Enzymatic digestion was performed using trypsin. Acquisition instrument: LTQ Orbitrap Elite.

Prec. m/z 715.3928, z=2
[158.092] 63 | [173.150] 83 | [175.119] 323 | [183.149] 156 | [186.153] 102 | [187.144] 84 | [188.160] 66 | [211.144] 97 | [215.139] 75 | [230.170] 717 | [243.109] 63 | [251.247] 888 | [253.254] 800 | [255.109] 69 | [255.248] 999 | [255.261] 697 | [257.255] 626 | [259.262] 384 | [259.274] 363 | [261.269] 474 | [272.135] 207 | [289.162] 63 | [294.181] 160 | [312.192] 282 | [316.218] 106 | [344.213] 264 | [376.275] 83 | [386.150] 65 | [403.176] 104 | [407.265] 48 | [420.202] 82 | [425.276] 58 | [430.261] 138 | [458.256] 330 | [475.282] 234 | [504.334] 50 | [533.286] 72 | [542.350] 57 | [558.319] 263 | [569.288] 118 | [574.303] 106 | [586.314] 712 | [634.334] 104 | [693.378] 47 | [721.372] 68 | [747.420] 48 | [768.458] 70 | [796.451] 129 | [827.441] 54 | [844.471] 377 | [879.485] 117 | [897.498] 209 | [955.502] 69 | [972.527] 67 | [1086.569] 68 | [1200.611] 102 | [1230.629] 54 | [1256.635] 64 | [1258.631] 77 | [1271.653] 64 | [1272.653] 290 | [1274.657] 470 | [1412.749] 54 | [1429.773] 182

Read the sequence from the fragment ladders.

With m/z 715.3928 and charge 2+, the precursor has a neutral mass of 1428.771 Da.

The y series goes from the C-terminus, and its starting value is water plus a proton (19.018):
y1 175.119: +156.101 = R
y2 289.162: +114.043 = N
y3 420.202: +131.040 = M
y4 533.286: +113.084 = L/I
y5 634.334: +101.048 = T
y6 747.420: +113.086 = L/I
y7 844.471: +97.051 = P
y8 972.527: +128.056 = Q
y9 1086.569: +114.042 = N
Remaining mass between the last y ion and MH+: 343.21 = N with the terminal +229.16

Reading the b ions from the N-terminus, with a proton (1.007) as the start:
b1 344.213: +343.206 = N with the terminal +229.16
b2 458.256: +114.043 = N
b3 586.314: +128.058 = Q
b5 796.451: +210.137 = tentatively L/I + P, order unknown
b6 897.498: +101.047 = T

The peptide in the match is [TMT6plex]-NNQPITIMNR, at 1428.771 Da by calculation. The masses do not tell L from I, so that choice is not read from the ladders.

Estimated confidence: 99%
Identified fragments:
158.092 → y1-NH3+
175.119 → y1+
230.170 → whole tag
272.135 → y2-NH3+
289.162 → y2+
294.181 → internal-PIT-H2O
312.192 → internal-PIT
316.218 → a1+
344.213 → b1+
403.176 → y3-NH3+
420.202 → y3+
425.276 → internal-PITI
430.261 → a2+
458.256 → b2+
533.286 → y4+
558.319 → a3+
569.288 → b3-NH3+
586.314 → b3+
634.334 → y5+
747.420 → y6+
768.458 → a5+
796.451 → b5+
827.441 → y7-NH3+
844.471 → y7+
879.485 → b6-H2O+
897.498 → b6+
955.502 → y8-NH3+
972.527 → y8+
1086.569 → y9+
1429.773 → p+